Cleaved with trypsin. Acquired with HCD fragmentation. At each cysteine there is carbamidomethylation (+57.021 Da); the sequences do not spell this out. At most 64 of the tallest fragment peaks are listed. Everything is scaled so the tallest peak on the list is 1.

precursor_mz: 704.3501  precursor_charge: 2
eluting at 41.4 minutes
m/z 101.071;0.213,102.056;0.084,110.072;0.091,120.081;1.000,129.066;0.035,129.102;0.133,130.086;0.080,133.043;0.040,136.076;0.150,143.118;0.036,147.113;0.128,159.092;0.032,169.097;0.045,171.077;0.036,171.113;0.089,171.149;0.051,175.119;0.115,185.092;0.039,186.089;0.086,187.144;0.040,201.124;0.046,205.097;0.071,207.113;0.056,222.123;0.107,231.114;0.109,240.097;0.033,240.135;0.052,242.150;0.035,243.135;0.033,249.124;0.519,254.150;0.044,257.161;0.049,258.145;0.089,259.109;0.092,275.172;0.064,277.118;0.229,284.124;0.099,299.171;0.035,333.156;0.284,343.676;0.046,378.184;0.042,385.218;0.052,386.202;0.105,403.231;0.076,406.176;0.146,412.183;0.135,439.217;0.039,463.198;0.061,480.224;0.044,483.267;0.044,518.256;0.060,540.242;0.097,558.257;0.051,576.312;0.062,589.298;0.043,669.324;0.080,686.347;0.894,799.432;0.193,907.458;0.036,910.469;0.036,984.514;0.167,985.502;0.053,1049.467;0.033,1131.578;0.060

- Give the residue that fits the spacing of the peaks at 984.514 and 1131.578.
  The gap comes to 147.064. The residue that fits is phenylalanine (F), residue mass 147.068.

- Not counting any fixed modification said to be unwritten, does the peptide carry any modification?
  The answer is no.

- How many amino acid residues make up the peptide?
  It contains 12 residues.

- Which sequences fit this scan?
  EFFGQLPADQQK, probability 99%

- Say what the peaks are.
  101.071 is immonium Q | 102.056 is a1 | 120.081 is immonium F | 129.102 is y1-H2O | 130.086 is y1-NH3 | 147.113 is y1 | 169.097 is int(PA) | 186.089 is int(GQ) | 205.097 is int(FG) | 242.150 is int(QL) | 249.124 is a2 | 257.161 is y2-H2O | 258.145 is y2-NH3 | 259.109 is b2-H2O | 275.172 is y2 | 277.118 is b2 | 284.124 is int(PAD) | 299.171 is int(GQL) | 333.156 is int(FGQ) | 343.676 is y6^2 | 385.218 is y3-H2O | 386.202 is y3-NH3 | 403.231 is y3 | 406.176 is b3-H2O | 412.183 is int(PADQ) | 463.198 is b4-H2O | 480.224 is int(FFGQ) | 518.256 is y4 | 540.242 is int(PADQQ) | 589.298 is y5 | 669.324 is y6-NH3 | 686.347 is y6 | 799.432 is y7 | 910.469 is y8-NH3 | 984.514 is y9 | 1131.578 is y10

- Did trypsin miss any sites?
  No.

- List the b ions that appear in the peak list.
  b2.

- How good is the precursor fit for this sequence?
  We calculate m/z 704.3488, so the error is +1.9 ppm.